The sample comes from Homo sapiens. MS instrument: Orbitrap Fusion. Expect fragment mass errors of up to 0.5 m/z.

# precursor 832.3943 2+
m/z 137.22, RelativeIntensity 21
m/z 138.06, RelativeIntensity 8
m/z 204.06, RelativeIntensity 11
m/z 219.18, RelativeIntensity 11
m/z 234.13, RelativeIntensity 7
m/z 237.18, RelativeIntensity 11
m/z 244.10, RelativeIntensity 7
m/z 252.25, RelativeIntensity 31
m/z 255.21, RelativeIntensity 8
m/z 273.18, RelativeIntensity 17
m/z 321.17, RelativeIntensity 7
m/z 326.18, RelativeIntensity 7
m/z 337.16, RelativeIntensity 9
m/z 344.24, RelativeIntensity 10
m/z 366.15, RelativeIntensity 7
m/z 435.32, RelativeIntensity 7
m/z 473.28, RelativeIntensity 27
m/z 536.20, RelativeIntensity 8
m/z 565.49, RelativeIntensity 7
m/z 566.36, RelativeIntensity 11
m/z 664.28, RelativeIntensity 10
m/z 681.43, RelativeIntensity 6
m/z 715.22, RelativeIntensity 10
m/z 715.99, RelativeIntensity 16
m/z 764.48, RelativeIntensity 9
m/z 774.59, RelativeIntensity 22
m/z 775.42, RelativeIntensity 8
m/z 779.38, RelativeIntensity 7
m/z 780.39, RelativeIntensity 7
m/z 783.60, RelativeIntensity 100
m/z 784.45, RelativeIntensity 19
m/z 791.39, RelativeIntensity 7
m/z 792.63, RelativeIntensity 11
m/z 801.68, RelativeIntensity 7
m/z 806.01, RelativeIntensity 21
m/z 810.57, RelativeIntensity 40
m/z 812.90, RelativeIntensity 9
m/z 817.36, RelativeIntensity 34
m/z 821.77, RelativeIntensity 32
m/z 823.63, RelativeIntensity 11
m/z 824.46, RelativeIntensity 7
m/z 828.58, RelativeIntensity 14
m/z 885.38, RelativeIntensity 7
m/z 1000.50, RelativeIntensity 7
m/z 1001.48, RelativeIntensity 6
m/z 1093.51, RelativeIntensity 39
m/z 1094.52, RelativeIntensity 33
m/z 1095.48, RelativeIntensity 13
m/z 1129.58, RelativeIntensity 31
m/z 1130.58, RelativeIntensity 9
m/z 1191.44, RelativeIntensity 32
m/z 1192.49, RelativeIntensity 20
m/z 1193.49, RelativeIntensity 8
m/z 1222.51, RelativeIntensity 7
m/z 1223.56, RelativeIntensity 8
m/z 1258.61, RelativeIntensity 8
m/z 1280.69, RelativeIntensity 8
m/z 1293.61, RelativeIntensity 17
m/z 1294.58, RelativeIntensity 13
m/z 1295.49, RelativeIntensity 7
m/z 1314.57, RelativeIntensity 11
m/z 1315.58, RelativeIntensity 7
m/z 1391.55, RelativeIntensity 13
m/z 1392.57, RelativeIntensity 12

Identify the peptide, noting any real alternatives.
K[+8.0142]K[+8.0142]AEPSEVDMNS[+79.9663]PK[+8.0142]
Reliability: 99%

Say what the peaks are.
252.25 (y2+ +PK[+8.0142]), 664.28 (y5+ +MNS[+79.9663]), 779.38 (y6+ +D), 1191.44 (y10+), 1391.55 (y12+ +AE), 764.48 (y13++ +K[+8.0142]), 273.18 (b2+ +K[+8.0142]K[+8.0142]), 344.24 (b3+ +A), 473.28 (b4+ +E), 885.38 (b8+), 1000.50 (b9+ +D), 234.13 (y2-H2O+), 321.17 (y3-H3PO4+), 435.32 (y4-H3PO4+), 681.43 (y6-H3PO4+), 780.39 (y7-H3PO4+), 1093.51 (y10-H3PO4+), 1222.51 (y11-H3PO4+), 1293.61 (y12-H3PO4+), 255.21 (b2-H2O+), 326.18 (b3-H2O+), 1314.57 (b12-H3PO4+), 566.36 (y5-H3PO4+ or b10++), 783.60 (prec-H3PO4++), 823.63 (prec-H2O++), 1192.49 (y10+ isotope), 1294.58 (y12-H3PO4+ isotope), 1315.58 (b12-H3PO4+ isotope), 1392.57 (y12+ isotope)

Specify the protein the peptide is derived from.
Nucleolar RNA helicase 2 (DDX21, Q9NR30), residues 60 to 73.

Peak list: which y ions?
y2, y5, y6, y10, y12 and y13.

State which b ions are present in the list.
b2, b3, b4, b8 and b9.

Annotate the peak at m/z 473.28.
m/z 473.28, ion b4+, the first 4 residues (KKAE), charge 1+.